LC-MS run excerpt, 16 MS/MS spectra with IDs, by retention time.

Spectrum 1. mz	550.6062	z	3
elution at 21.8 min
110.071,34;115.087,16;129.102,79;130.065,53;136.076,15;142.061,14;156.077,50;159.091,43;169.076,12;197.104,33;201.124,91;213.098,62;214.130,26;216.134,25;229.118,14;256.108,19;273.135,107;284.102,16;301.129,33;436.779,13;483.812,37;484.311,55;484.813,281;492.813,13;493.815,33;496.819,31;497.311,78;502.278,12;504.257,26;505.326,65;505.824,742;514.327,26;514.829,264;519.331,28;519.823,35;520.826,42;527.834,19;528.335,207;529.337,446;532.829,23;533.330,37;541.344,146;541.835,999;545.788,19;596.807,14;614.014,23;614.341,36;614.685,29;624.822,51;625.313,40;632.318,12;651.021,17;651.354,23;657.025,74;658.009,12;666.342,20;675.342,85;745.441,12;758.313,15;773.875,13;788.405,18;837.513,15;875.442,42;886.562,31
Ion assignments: 156.077 (y1+); 213.098 (y2+); 504.257 (y4+); 632.318 (y5+); 788.405 (y7+); 875.442 (y8+); 545.788 (y10++); 624.822 (y12++); 675.342 (y13++); 301.129 (b2+); 666.342 (y13-H2O++); 284.102 (b2-NH3+); 273.135 (a2+); 110.071 (immonium H); 136.076 (immonium Y); 159.091 (immonium W)
Shortlist:
  NWTGTSKSGVQYKGH (prob. 90%)
Molecular formula: C72H108N22O23
Calculated mass: 1648.7958 Da
Protein's organism: Homo sapiens

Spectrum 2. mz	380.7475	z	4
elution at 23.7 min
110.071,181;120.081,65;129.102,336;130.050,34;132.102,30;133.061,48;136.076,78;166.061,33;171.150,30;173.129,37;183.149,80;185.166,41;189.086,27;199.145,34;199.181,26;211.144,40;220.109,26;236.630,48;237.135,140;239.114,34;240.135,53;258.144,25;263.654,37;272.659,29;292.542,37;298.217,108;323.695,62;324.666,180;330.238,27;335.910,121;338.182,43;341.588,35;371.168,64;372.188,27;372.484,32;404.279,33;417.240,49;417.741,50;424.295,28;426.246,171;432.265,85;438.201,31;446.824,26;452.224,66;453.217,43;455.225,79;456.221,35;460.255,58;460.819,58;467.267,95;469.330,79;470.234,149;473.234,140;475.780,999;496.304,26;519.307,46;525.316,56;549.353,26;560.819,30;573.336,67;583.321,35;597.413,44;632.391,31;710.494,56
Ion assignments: 133.061 (y1+); 371.168 (y3+); 470.234 (y4+); 583.321 (y5+); 597.413 (b5+); 469.330 (b8++); 452.224 (y4-H2O+); 453.217 (y4-NH3+); 211.144 (b2-NH3+); 404.279 (b7-NH3++); 460.819 (b8-NH3++); 110.071 (immonium H)
Shortlist:
  KVLQKKVLIVHTN (prob. 90%)
Molecular formula: C70H126N20O17
Calculated mass: 1518.9610 Da
Protein's organism: Homo sapiens

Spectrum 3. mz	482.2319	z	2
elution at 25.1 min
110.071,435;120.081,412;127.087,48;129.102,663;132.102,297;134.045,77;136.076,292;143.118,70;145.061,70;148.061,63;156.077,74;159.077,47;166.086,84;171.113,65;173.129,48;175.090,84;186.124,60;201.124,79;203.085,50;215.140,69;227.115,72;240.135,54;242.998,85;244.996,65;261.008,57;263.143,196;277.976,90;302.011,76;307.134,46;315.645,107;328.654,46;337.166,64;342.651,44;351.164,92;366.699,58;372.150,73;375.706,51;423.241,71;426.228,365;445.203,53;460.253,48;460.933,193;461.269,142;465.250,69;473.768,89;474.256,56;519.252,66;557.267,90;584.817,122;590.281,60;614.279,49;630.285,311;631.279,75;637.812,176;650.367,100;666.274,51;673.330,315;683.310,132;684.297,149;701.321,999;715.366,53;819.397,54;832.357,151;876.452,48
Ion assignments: 132.102 (y1+); 263.143 (y2+); 819.397 (y8+); 145.061 (b2+); 445.203 (b5+); 630.285 (b7+); 315.645 (b7++); 701.321 (b8+); 351.164 (b8++); 832.357 (b9+); 307.134 (b7-NH3++); 683.310 (b8-H2O+); 684.297 (b8-NH3+); 342.651 (b8-NH3++); 673.330 (a8+); 372.150 (int DGQA)
Shortlist:
  SGGKDGQAML (prob. 99%)
Molecular formula: C38H66N12O15S
Calculated mass: 962.4491 Da
Protein's organism: Homo sapiens

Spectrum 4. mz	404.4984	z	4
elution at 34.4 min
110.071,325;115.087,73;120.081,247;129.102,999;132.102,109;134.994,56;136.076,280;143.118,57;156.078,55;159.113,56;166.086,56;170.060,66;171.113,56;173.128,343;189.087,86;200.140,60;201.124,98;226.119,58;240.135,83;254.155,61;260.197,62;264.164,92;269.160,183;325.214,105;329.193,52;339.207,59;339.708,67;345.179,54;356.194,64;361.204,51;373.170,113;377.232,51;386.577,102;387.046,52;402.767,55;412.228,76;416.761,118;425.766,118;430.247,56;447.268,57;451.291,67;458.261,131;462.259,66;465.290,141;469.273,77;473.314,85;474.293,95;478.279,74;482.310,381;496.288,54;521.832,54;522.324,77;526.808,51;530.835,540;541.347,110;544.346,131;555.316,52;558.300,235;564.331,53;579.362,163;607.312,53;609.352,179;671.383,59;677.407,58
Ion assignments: 132.102 (y1+); 269.160 (y2+); 356.194 (y3+); 482.310 (y8++); 530.835 (y9++); 579.362 (y10++); 386.577 (y10+++); 458.261 (b4+); 555.316 (b5+); 521.832 (y9-H2O++); 522.324 (y9-NH3++); 339.207 (b3-H2O+); 345.179 (int KDT); 110.071 (immonium H)
Shortlist:
  LKDTPPPRLIKSHL (prob. 90%)
Molecular formula: C74H127N21O19
Calculated mass: 1613.9617 Da
Protein's organism: Homo sapiens

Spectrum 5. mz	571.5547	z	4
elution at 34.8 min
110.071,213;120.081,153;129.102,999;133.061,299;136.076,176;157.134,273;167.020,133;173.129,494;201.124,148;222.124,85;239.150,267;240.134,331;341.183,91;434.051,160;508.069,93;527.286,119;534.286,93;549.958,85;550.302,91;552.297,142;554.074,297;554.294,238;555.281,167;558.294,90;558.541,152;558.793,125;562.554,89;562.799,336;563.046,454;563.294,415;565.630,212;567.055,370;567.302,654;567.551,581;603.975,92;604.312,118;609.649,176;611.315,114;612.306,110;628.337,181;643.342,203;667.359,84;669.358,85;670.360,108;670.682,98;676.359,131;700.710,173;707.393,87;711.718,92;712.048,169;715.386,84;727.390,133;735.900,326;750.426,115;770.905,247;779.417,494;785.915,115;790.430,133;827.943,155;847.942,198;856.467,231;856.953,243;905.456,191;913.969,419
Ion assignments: 133.061 (y1+); 715.386 (y7+); 643.342 (y11++); 707.393 (y12++); 735.900 (y13++); 779.417 (y14++); 827.943 (y15++); 552.297 (y15+++); 913.969 (y17++); 609.649 (y17+++); 676.359 (y19+++); 770.905 (y14-NH3++); 847.942 (y16-NH3++); 905.456 (y17-NH3++); 239.150 (b2-H2O+); 240.134 (b2-NH3+); 120.081 (b2-H2O++); 341.183 (b3-NH3+); 554.294 (b5-H2O+); 555.281 (b5-NH3+); 611.315 (b6-H2O+); 612.306 (b6-NH3+); 567.055 (p-H2O++++); 567.302 (p-NH3++++); 173.129 (int TV-CO); 201.124 (int TV); 567.551 (p-NH3++++ 13C)
Shortlist:
  QKTVDGPSGKLWRDGRGALQN (prob. 99%)
Molecular formula: C97H159N33O31
Calculated mass: 2282.1880 Da
Protein's organism: Homo sapiens

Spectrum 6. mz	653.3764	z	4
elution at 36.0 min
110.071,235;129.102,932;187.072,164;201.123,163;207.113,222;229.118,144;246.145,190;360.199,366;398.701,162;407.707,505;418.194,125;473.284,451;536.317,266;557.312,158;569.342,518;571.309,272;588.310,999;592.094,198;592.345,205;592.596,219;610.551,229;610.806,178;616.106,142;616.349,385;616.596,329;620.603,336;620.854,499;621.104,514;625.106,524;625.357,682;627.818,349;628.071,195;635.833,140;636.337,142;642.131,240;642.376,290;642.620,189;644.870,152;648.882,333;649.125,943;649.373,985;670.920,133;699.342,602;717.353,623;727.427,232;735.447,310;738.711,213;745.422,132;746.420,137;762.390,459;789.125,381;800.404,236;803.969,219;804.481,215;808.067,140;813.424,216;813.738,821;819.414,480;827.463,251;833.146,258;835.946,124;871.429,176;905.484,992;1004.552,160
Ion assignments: 246.145 (y2+); 745.422 (y7+); 670.920 (y12++); 735.447 (y13++); 803.969 (y14++); 536.317 (y14+++); 569.342 (y15+++); 905.484 (b8+); 1004.552 (b9+); 571.309 (b10++); 635.833 (b11++); 827.463 (b14++); 746.420 (b20+++); 789.125 (b21+++); 229.118 (y2-NH3+); 207.113 (a2+); 649.125 (p-NH3++++); 110.071 (immonium H); 636.337 (b11++ 13C); 649.373 (p-NH3++++ 13C)
Shortlist:
  SFIRKASDVHEVRKVLGEKGKNI (prob. 90%)
Molecular formula: C115H196N36O33
Calculated mass: 2609.4766 Da
Protein's organism: Homo sapiens

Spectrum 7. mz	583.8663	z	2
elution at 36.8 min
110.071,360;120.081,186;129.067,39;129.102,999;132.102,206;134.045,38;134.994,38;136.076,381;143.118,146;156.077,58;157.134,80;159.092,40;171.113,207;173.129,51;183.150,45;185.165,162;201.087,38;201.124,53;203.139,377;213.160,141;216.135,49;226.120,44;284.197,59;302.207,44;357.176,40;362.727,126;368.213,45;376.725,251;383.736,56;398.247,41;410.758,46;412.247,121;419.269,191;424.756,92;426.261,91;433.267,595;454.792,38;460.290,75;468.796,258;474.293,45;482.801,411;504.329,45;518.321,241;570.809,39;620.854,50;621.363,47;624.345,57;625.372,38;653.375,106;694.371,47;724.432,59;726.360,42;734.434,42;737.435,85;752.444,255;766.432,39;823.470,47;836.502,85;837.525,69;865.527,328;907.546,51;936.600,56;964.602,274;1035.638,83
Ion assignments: 132.102 (y1+); 203.139 (y2+); 302.207 (y3+); 216.135 (b2+); 653.375 (b6+); 752.444 (b7+); 376.725 (b7++); 865.527 (b8+); 433.267 (b8++); 964.602 (b9+); 482.801 (b9++); 1035.638 (b10+); 518.321 (b10++); 284.197 (y3-H2O+); 734.434 (b7-H2O+); 368.213 (b7-NH3++); 424.756 (b8-NH3++); 474.293 (b9-NH3++); 936.600 (a9+); 143.118 (int AV-CO); 171.113 (int AV); 185.165 (int VL-CO); 213.160 (int VL); 110.071 (immonium H)
Shortlist:
  KSKTHAVLVAL (prob. 99%)
Molecular formula: C53H95N15O14
Calculated mass: 1165.7183 Da
Protein's organism: Homo sapiens

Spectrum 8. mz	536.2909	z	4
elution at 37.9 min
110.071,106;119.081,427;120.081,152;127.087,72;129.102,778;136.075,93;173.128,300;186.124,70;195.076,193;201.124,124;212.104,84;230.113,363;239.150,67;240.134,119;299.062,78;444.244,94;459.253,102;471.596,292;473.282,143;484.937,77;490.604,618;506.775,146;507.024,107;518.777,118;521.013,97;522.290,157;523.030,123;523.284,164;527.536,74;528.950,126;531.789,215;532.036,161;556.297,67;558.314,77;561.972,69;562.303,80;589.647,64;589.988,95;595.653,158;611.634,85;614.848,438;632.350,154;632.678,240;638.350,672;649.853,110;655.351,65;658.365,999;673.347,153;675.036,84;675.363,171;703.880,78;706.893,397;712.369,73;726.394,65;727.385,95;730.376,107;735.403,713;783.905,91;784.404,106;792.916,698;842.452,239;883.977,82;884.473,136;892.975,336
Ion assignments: 473.282 (y5+); 522.290 (y9++); 614.848 (y11++); 658.365 (y12++); 706.893 (y13++); 471.596 (y13+++); 735.403 (y14++); 490.604 (y14+++); 792.916 (y15++); 528.950 (y15+++); 842.452 (y16++); 561.972 (y16+++); 892.975 (y17++); 595.653 (y17+++); 638.350 (y18+++); 230.113 (b2+); 459.253 (b4+); 673.347 (b6+); 730.376 (b7+); 726.394 (y7-H2O+); 727.385 (y7-NH3+); 649.853 (y12-NH3++); 783.905 (y15-H2O++); 784.404 (y15-NH3++); 883.977 (y17-H2O++); 884.473 (y17-NH3++); 212.104 (b2-H2O+); 655.351 (b6-H2O+); 712.369 (b7-H2O+); 531.789 (p-H2O++++); 532.036 (p-NH3++++); 173.128 (int TV-CO); 186.124 (int GK); 201.124 (int TV); 444.244 (int KTVD); 562.303 (y16+++ 13C)
Shortlist:
  TQKTVDGPSGKLWRDGRGAL (prob. 99%)
Molecular formula: C92H152N30O29
Calculated mass: 2141.1341 Da
Protein's organism: Homo sapiens

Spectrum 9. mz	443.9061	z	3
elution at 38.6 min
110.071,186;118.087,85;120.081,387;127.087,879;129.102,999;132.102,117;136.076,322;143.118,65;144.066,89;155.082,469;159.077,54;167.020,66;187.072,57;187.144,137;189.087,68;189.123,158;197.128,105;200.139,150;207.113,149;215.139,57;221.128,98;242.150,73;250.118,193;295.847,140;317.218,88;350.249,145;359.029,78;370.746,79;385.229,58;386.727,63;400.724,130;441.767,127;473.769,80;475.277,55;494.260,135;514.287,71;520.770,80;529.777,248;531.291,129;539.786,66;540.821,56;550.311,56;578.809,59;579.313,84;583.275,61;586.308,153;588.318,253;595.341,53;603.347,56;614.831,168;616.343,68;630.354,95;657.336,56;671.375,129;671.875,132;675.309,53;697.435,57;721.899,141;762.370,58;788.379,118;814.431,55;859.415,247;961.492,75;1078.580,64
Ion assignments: 118.087 (y1+); 189.123 (y2+); 317.218 (y3+); 1078.580 (y11+); 539.786 (y11++); 588.318 (y12++); 155.082 (b2+); 579.313 (y12-H2O++); 127.087 (a2+)
Shortlist:
  GPPGCGKTMLAKAV (prob. 90%)
Molecular formula: C57H100N16O16S2
Calculated mass: 1328.6945 Da
Protein's organism: Homo sapiens

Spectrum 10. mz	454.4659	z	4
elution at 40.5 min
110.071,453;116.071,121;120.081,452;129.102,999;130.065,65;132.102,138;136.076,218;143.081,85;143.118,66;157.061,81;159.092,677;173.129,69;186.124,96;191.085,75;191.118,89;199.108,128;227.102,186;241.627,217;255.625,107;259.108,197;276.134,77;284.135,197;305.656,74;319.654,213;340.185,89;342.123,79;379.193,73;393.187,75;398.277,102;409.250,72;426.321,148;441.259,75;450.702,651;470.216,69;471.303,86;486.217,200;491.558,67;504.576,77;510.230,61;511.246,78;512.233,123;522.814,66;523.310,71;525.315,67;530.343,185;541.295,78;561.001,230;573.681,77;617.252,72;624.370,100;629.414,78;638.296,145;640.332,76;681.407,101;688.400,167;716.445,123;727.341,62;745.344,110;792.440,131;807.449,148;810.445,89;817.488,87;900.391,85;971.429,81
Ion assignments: 276.134 (y2+); 617.252 (y5+); 745.344 (y6+); 255.625 (b4++); 284.135 (b5++); 638.296 (b6+); 319.654 (b6++); 393.187 (b7++); 900.391 (b8+); 450.702 (b8++); 971.429 (b9+); 486.217 (b9++); 727.341 (y6-H2O+); 342.123 (int CTH); 470.216 (int KCTH); 110.071 (immonium H); 120.081 (immonium F); 159.092 (immonium W)
Shortlist:
  SREHGAFDAVKCTHWA (prob. 99%)
Molecular formula: C79H115N25O23S
Calculated mass: 1813.8318 Da
Protein's organism: Homo sapiens

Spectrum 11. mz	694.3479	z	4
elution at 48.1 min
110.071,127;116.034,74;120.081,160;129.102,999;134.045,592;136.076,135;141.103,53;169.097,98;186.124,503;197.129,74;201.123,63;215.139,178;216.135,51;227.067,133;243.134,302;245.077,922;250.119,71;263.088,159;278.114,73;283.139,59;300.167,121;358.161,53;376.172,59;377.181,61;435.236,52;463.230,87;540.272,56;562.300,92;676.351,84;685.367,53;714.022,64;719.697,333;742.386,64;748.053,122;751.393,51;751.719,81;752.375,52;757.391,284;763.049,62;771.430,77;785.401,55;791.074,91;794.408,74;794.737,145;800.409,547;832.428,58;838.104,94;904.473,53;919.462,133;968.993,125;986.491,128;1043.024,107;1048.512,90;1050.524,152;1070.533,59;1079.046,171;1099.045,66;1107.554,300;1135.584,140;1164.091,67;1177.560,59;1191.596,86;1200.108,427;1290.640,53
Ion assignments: 134.045 (y1+); 263.088 (y2+); 376.172 (y3+); 186.124 (b2+); 300.167 (b3+); 463.230 (b4+); 562.300 (b5+); 676.351 (b6+); 1079.046 (b18++); 719.697 (b18+++); 1135.584 (b19++); 757.391 (b19+++); 1200.108 (b20++); 800.409 (b20+++); 838.104 (b21+++); 116.034 (y1-H2O+); 245.077 (y2-H2O+); 358.161 (y3-H2O+); 169.097 (b2-NH3+); 283.139 (b3-NH3+); 1070.533 (b18-NH3++); 1191.596 (b20-NH3++); 435.236 (a4+); 215.139 (int LE-CO); 243.134 (int LE); 250.119 (int NY-CO); 278.114 (int NY); 377.181 (int NYV); 120.081 (immonium F); 136.076 (immonium Y)
Shortlist:
  GKNYVNGKTFLEKRYNEDLELED (prob. 90%)
Molecular formula: C122H188N32O42
Calculated mass: 2773.3559 Da
Protein's organism: Homo sapiens

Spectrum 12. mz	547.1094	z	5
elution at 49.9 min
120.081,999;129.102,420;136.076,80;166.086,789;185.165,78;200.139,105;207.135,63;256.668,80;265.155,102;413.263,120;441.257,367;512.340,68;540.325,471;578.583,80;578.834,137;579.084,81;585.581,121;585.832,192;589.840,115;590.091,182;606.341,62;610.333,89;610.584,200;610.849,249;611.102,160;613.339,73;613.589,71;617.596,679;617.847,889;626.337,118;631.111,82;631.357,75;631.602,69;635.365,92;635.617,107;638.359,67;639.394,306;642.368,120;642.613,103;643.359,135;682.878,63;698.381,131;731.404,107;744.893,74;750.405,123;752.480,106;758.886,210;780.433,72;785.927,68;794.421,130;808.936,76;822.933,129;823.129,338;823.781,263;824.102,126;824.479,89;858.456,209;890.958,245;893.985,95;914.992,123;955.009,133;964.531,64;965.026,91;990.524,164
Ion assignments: 166.086 (y1+); 265.155 (y2+); 890.958 (y14++); 955.009 (y15++); 990.524 (y16++); 698.381 (y17+++); 731.404 (y18+++); 441.257 (b4+); 540.325 (b5+); 639.394 (b6+); 752.480 (b7+); 780.433 (b20+++); 823.129 (b21+++); 413.263 (a4+); 120.081 (immonium F); 136.076 (immonium Y)
Shortlist:
  QRGVVVLAKSYNEQRIRQNVQVF (prob. 90%)
Molecular formula: C120H199N39O34
Calculated mass: 2730.5042 Da

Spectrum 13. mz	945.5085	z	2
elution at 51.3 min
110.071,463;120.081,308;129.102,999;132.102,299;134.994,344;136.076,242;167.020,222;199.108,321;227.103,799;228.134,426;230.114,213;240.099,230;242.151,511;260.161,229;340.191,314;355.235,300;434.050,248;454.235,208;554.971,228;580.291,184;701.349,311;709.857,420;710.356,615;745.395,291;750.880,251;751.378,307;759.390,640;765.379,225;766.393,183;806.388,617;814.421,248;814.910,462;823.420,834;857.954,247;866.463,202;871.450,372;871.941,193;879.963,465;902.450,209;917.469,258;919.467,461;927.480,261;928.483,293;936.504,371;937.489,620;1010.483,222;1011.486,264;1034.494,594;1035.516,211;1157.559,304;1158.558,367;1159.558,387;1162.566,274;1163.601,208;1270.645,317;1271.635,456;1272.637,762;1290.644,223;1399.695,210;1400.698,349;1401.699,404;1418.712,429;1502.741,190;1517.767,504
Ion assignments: 132.102 (y1+); 227.103 (b2+); 340.191 (b3+); 454.235 (b4+); 806.388 (b7+); 919.467 (b8+); 1034.494 (b9+); 1290.644 (b11+); 1418.712 (b12+); 709.857 (b12++); 1517.767 (b13+); 759.390 (b13++); 823.420 (b14++); 879.963 (b15++); 355.235 (y3-H2O+); 1272.637 (b11-H2O+); 1400.698 (b12-H2O+); 701.349 (b12-NH3++); 750.880 (b13-NH3++); 814.421 (b14-H2O++); 814.910 (b14-NH3++); 871.450 (b15-NH3++); 199.108 (a2+); 936.504 (p-H2O++); 228.134 (int IN); 242.151 (int QL); 110.071 (immonium H); 710.356 (b12++ 13C); 751.378 (b13-NH3++ 13C); 1401.699 (b12-H2O+ 13C)
Shortlist:
  PEINTNHLDKQQVQLL (prob. 99%)
Molecular formula: C82H136N24O27
Calculated mass: 1889.0007 Da
Protein's organism: Homo sapiens

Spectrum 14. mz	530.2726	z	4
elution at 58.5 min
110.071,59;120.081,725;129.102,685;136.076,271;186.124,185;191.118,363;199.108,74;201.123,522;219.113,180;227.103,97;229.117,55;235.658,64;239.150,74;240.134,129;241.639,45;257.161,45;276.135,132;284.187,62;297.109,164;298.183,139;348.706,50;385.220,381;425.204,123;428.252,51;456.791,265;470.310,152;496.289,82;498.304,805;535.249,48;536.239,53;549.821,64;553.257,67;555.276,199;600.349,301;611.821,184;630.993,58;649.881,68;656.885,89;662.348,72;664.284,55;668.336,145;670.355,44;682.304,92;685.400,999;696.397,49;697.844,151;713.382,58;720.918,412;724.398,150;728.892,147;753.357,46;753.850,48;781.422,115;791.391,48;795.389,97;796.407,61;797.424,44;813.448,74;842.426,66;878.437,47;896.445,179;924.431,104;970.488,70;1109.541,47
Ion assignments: 297.109 (y2+); 425.204 (y3+); 553.257 (y4+); 682.304 (y5+); 795.389 (y6+); 924.431 (y7+); 1109.541 (y9+); 555.276 (y9++); 611.821 (y10++); 697.844 (y12++); 229.117 (b2+); 385.220 (b3+); 498.304 (b4+); 298.183 (b5++); 724.398 (b6+); 781.422 (b7+); 896.445 (b8+); 662.348 (b12++); 535.249 (y4-H2O+); 536.239 (y4-NH3+); 753.357 (y13-H2O++); 753.850 (y13-NH3++); 878.437 (b8-H2O+); 201.123 (a2+); 470.310 (a4+); 186.124 (int GK); 199.108 (int PE-CO); 227.103 (int PE); 257.161 (int QK); 428.252 (int LGKE); 496.289 (int RLPE); 136.076 (immonium Y)
Shortlist:
  DLRLPEGDLGKEIEQKYD (prob. 99%)
Molecular formula: C92H148N24O33
Calculated mass: 2117.0641 Da

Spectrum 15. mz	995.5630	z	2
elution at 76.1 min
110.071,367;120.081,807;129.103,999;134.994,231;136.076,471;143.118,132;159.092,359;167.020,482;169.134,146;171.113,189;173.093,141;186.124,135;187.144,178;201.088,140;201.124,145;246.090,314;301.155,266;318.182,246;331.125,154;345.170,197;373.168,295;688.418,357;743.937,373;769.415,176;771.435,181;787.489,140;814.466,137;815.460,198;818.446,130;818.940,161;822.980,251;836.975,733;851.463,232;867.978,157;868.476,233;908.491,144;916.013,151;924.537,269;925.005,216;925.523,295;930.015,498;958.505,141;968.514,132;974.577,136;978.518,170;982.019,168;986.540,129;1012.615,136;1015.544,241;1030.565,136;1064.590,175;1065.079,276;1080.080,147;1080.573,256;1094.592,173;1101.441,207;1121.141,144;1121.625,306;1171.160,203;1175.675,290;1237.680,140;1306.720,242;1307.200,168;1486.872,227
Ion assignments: 318.182 (y2+); 978.518 (y7+); 331.125 (b4+); 771.435 (b8+); 1012.615 (b10+); 1175.675 (b11+); 1486.872 (b14+); 743.937 (b14++); 836.975 (b15++); 930.015 (b16++); 136.076 (immonium Y); 159.092 (immonium W)
Shortlist:
  ASGDLAKKKIYPTIWWL (prob. 90%)
Molecular formula: C97H148N22O23
Calculated mass: 1989.1088 Da
Protein's organism: Homo sapiens

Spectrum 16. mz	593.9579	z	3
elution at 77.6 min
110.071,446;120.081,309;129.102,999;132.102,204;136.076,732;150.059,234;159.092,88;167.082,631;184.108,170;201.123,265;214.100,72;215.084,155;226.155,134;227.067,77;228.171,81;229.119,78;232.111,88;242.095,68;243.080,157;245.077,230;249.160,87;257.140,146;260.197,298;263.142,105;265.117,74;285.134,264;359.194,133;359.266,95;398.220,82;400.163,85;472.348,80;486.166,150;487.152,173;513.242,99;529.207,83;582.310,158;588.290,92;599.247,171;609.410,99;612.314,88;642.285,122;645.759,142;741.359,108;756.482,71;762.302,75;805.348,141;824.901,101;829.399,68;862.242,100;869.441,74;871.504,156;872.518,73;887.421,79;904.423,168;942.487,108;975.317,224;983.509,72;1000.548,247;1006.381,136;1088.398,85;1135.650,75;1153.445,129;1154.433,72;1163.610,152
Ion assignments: 132.102 (y1+); 260.197 (y2+); 359.266 (y3+); 472.348 (y4+); 609.410 (y5+); 756.482 (y6+); 871.504 (y7+); 1000.548 (y8+); 1163.610 (y9+); 582.310 (y9++); 242.095 (b2-H2O+); 243.080 (b2-NH3+); 486.166 (b4-H2O+); 487.152 (b4-NH3+); 599.247 (b5-H2O+); 1006.381 (b8-H2O+); 1153.445 (b9-H2O+); 1154.433 (b9-NH3+); 645.759 (b10-H2O++); 232.111 (a2+); 588.290 (p-NH3+++); 201.123 (int DL-CO); 227.067 (int ED-H2O); 228.171 (int VK); 229.119 (int DL); 245.077 (int ED); 257.140 (int FH-CO); 285.134 (int FH); 398.220 (int FHI); 400.163 (int DFH); 529.207 (int EDFH); 110.071 (immonium H); 120.081 (immonium F); 136.076 (immonium Y)
Shortlist:
  QMEDLYEDFHIVKL (prob. 99%)
Molecular formula: C81H122N18O25S
Calculated mass: 1778.8549 Da
Protein's organism: Homo sapiens

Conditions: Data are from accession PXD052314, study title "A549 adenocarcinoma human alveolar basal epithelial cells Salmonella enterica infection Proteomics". The study's record names Escherichia coli and Homo sapiens. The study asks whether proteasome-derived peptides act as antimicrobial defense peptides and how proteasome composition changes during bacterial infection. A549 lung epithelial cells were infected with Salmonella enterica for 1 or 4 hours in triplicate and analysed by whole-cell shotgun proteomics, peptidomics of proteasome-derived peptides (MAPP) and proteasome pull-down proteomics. Sample details: strain: A549; material: cells. Measurement was carried out with no protease digestion. Data were collected with HCD fragmentation on Orbitrap Exploris 480.